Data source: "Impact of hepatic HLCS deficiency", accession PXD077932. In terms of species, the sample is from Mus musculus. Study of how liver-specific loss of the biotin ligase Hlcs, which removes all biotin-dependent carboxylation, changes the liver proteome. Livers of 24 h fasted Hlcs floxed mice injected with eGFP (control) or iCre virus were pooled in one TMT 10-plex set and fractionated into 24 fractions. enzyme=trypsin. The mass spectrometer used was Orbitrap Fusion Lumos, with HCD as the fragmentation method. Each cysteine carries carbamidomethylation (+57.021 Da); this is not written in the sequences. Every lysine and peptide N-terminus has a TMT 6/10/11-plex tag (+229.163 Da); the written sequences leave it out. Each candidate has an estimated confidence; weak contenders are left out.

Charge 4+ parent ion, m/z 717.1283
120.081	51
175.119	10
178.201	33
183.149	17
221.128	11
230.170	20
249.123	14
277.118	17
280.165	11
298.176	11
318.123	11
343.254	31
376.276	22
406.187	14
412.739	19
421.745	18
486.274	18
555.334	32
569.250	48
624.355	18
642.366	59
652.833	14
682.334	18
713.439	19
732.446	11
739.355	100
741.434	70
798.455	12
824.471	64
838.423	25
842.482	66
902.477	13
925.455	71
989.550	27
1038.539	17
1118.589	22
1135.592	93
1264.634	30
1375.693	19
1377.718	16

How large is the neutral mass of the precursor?
It comes to 2864.484 Da, via (m/z − 1.00728) × 4.

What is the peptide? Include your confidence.
  LPDSVTFEEGALIEPLSVGIYACR (0.99)

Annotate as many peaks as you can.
{"120.08": "imm. F", "175.12": "y1+", "221.13": "internal-TF-CO", "230.17": "intact tag", "249.12": "internal-TF", "277.12": "internal-FE", "280.17": "internal-PLS-H2O", "298.18": "internal-PLS", "318.12": "y2-NH3+", "343.25": "b1+", "406.19": "y3+", "555.33": "b3+", "569.25": "y4+", "624.36": "b4-H2O+", "642.37": "b4+", "682.33": "y5+", "713.44": "a5+", "739.36": "y6+", "741.43": "b5+", "824.47": "b6-H2O+", "838.42": "y7+", "842.48": "b6+", "925.46": "y8+", "989.55": "b7+", "1038.54": "y9+", "1118.59": "b8+", "1135.59": "y10+", "1264.63": "y11+", "1375.69": "b11+", "1377.72": "y12+"}

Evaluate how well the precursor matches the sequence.
The theoretical value, m/z 717.1281, yields a relative error of +0.3 ppm.

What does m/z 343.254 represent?
That's b1+ at m/z 343.254, in other words the first residue (L), charge 1+.

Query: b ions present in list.
b1, b3, b4, b5, b6, b7, b8 and b11.